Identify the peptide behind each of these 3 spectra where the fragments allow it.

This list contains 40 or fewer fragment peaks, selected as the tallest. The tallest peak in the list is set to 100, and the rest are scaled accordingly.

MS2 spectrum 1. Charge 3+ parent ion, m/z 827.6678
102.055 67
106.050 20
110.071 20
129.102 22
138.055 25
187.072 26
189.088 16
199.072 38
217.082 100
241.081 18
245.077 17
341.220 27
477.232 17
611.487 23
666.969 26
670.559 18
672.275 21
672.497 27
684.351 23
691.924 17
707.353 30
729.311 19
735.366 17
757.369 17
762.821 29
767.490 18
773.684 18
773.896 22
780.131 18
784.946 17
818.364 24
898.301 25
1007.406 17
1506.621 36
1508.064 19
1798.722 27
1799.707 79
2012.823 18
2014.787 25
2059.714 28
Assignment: QQQEKEDAEHHPDEDVDESES, probability 0.60
Ions assigned: imm(E) 102.055, y1 106.050, imm(H) 110.071, y2-H2O 217.082, b11-NH3(2+) 672.275, b12(2+) 729.311, b17-NH3(2+) 1007.406, b15-H2O 1798.722, b15-NH3 1799.707, b17-H2O 2012.823

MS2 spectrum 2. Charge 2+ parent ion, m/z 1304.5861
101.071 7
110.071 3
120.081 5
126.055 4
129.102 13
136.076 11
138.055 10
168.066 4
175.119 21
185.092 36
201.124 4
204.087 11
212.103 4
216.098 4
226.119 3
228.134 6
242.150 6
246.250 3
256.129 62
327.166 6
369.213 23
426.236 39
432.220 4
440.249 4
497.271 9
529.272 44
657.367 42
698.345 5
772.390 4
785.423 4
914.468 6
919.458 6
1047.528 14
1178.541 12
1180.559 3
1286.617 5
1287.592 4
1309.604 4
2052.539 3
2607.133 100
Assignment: [Acetyl]-AAALGASGGAGAGDDDFDQFDKPGAER, probability 0.99
Ions assigned: imm(Q) 101.071, imm(F) 120.081, y1 175.119, b2 185.092, int GAS 216.098, int PGA 226.119, a3 228.134, int ALG 242.150, b3 256.129, b4 369.213, b5 426.236, y4 432.220, b6 497.271, y5 529.272, y6 657.367, b9 698.345, y7 772.390, y8 919.458, y9 1047.528, y11 1309.604

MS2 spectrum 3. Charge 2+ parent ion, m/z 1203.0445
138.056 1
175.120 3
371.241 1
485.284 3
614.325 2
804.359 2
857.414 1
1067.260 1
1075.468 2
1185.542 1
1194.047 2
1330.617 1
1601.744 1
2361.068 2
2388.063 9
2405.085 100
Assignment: SREQSSEAAETGVSENEENPVR, probability 0.90
Ions assigned: y1 175.120, y3 371.241, y4 485.284, y5 614.325, y7 857.414, b10 1075.468, precursor-H2O(2+) 1194.047, y12 1330.617, y15 1601.744, precursor 2405.085

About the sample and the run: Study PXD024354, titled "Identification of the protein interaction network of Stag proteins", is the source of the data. The biological material was derived from Homo sapiens. The sample was digested using trypsin. For these measurements the instrument was Q Exactive. Fragment peaks have been charge-reduced to 1+ wherever their charge could be determined.